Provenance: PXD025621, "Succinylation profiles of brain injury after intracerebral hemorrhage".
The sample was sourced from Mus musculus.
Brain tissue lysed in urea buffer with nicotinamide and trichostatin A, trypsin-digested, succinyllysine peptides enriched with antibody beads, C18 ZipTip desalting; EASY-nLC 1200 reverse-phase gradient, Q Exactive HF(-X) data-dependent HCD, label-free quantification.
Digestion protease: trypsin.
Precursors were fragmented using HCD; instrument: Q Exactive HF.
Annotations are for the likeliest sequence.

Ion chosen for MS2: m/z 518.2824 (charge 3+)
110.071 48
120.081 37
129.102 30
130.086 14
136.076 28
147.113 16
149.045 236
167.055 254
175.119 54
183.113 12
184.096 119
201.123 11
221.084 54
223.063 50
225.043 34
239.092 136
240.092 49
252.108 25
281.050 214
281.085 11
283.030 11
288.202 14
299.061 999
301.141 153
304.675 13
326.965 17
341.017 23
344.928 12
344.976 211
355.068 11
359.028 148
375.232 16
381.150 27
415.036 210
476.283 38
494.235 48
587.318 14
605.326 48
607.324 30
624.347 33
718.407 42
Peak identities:
y1 +R: 175.119
y2 +I: 288.202
y3 +S: 375.232
y4 +T: 476.283
y5 +E: 605.326
y6 +L: 718.407
b2 +HN: 252.108
b3 +E: 381.150
b4 +I: 494.235
b5 +I: 607.324
y5-18: 587.318
immonium H: 110.071
Ranking:
1. HNEIIK[+100.0160]LETSIR | probable
Modified residues: succinylation on K6 | Elemental formula: C67H113N19O23 | Theoretical neutral mass: 1551.8257 Da | Precursor mass error: -0.2 ppm | Intensity explained: 11% | Bonds covered: 10 of 11 | From protein: Syntaxin-1B (Stx1b, P61264) | Organism: Mus musculus | Observed mass: 1551.825 Da | Order not shown by the fragments: H1-N2